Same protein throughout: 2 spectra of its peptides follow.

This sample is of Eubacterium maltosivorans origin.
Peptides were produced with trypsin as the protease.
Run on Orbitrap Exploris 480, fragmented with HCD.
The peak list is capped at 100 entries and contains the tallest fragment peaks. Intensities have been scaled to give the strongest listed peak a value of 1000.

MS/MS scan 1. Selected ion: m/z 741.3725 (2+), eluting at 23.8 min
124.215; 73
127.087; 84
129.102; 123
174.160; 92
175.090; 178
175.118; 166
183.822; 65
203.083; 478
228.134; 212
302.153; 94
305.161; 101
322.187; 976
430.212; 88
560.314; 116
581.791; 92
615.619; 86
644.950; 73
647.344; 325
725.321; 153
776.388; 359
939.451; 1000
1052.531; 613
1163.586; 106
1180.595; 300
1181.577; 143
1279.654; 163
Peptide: AMVQLYESSQGLR [secure]
Ion assignments:
175.090: a2
175.118: y1
203.083: b2
228.134: int. VQ
302.153: b3
430.212: b4
560.314: y5
581.791: y10-H2O++
647.344: y6
776.388: y7
939.451: y8
1052.531: y9
1180.595: y10
1279.654: y11

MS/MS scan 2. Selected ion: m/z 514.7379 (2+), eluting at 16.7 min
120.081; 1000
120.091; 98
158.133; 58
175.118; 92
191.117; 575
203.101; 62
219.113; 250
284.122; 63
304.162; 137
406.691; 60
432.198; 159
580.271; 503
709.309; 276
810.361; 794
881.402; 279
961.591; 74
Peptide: FATEFEER [secure]
Ion assignments:
120.081: Imm-F
175.118: y1
191.117: a2
219.113: b2
304.162: y2
432.198: y7-H2O++
580.271: y4
709.309: y5
810.361: y6
881.402: y7

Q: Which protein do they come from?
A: V-type ATP synthase beta chain (atpB, A0A4P9C4Y7).

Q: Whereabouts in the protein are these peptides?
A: AMVQLYESSQGLR (52-64), FATEFEER (404-411).

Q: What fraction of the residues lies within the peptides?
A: 21 of 469 residues; coverage 4%.